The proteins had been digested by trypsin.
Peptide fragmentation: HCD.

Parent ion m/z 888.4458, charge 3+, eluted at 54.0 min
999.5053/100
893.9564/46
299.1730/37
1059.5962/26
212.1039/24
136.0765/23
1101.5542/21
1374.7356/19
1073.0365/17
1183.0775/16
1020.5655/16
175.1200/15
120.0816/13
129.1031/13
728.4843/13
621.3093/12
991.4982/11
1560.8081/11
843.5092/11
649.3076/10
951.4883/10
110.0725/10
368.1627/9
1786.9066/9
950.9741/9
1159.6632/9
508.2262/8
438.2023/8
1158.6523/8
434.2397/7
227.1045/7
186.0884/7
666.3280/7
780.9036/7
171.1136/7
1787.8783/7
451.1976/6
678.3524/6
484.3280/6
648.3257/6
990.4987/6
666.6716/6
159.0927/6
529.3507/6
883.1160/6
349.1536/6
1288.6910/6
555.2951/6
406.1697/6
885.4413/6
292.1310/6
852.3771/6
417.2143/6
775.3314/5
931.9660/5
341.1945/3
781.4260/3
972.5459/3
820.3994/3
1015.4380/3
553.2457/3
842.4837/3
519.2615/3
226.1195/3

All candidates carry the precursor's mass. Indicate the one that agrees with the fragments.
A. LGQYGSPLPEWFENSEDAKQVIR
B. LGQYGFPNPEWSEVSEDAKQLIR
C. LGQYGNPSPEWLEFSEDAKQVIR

Option B, LGQYGFPNPEWSEVSEDAKQLIR. Matched b and y ions by option: 7 for A, 21 for B and 7 for C.

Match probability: 99%
Annotated peaks:
* 175.1200 = y1
* 529.3507 = y4
* 728.4843 = y6
* 843.5092 = y7
* 972.5459 = y8
* 1059.5962 = y9
* 1158.6523 = y10
* 1374.7356 = y12
* 1560.8081 = y13
* 780.9036 = y13 2+
* 1786.9066 = y15
* 893.9564 = y15 2+
* 950.9741 = y16 2+
* 999.5053 = y17 2+
* 1073.0365 = y18 2+
* 1101.5542 = y19 2+
* 1183.0775 = y20 2+
* 171.1136 = b2
* 299.1730 = b3
* 519.2615 = b5
* 666.3280 = b6
* 885.4413 = y15-NH3 2+
* 990.4987 = y17-H2O 2+
* 648.3257 = b6-H2O
* 649.3076 = b6-NH3
* 186.0884 = internal GQ
* 212.1039 = internal PN
* 227.1045 = internal PE
* 292.1310 = internal QY
* 349.1536 = internal GQY
* 368.1627 = internal YGF
* 438.2023 = internal PNPE
* 120.0816 = F immonium
* 136.0765 = Y immonium
* 159.0927 = W immonium
* 1159.6632 = y10 13C